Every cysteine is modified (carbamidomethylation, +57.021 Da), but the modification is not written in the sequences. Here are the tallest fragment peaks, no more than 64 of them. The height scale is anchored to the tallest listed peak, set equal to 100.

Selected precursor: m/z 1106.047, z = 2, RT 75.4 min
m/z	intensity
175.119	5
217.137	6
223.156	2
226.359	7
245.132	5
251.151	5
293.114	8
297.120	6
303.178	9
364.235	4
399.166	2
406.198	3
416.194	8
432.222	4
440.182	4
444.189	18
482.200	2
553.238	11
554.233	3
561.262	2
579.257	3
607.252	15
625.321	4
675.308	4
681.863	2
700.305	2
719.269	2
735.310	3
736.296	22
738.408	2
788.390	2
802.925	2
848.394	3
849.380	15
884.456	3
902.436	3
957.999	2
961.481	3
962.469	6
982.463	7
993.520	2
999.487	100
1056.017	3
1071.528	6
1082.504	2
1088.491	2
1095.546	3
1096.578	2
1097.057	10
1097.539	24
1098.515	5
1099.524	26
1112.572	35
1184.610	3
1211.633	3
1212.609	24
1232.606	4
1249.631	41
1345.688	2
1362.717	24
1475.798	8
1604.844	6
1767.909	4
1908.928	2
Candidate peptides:
  RNPVWYQALTHGLNEEQR (confidence 0.75)
Measured neutral mass: 2210.079 Da
Labelled peaks: 175.119 is y1 | 303.178 is y2 | 432.222 is y3 | 561.262 is y4 | 625.321 is y11-H2O^2 | 675.308 is y5 | 788.390 is y6 | 962.469 is y16-NH3^2 | 982.463 is y8 | 1097.057 is precursor-H2O^2 | 1097.539 is precursor-NH3^2 | 1211.633 is b10-H2O | 1212.609 is b10-NH3 | 1249.631 is y11-H2O | 1908.928 is b16

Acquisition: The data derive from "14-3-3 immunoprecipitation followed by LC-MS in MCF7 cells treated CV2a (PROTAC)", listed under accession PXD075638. The sample was sourced from Homo sapiens. Conditions of this sample: strain: MCF7; material: cells; extract: pan-14-3-3 immunoprecipitation. The sample was digested using trypsin. MS instrument: Orbitrap Exploris 480 | fragmentation: HCD.